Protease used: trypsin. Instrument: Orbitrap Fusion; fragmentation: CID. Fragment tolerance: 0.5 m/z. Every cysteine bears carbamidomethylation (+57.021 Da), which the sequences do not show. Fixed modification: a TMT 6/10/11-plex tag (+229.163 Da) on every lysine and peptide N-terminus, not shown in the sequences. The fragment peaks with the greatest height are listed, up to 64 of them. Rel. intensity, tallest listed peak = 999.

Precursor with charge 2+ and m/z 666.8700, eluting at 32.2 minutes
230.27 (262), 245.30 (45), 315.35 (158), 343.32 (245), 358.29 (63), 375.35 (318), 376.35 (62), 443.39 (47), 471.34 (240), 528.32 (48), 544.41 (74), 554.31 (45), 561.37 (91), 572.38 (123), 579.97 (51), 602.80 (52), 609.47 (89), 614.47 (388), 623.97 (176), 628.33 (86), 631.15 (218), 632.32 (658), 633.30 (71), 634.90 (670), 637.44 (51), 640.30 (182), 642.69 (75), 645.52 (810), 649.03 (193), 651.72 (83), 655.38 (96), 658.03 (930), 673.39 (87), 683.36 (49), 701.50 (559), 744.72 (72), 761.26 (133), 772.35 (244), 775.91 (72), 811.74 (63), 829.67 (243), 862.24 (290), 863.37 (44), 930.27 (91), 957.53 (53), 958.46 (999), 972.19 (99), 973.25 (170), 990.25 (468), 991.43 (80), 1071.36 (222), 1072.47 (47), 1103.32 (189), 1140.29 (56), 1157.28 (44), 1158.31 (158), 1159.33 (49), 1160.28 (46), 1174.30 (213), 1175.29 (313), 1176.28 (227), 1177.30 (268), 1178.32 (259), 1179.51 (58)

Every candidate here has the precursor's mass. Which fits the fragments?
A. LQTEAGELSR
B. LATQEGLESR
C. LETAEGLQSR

Result: A, LQTEAGELSR. b and y ions that find a matching peak: 15 for A, 7 for B and 4 for C.

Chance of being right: 99%
Matched peaks:
315.35  a1
343.32  b1
358.29  y3-17
375.35  y3
376.35  y3 iso1
443.39  a2
471.34  b2
554.31  b3-18
561.37  y5
572.38  b3
632.32  y6
633.30  y6 iso1
658.03  precursor-18(2+)
673.39  a4
683.36  b4-18
701.50  b4
761.26  y7
772.35  b5
829.67  b6
862.24  y8
863.37  y8 iso1
958.46  b7
990.25  y9
991.43  y9 iso1
1071.36  b8
1072.47  b8 iso1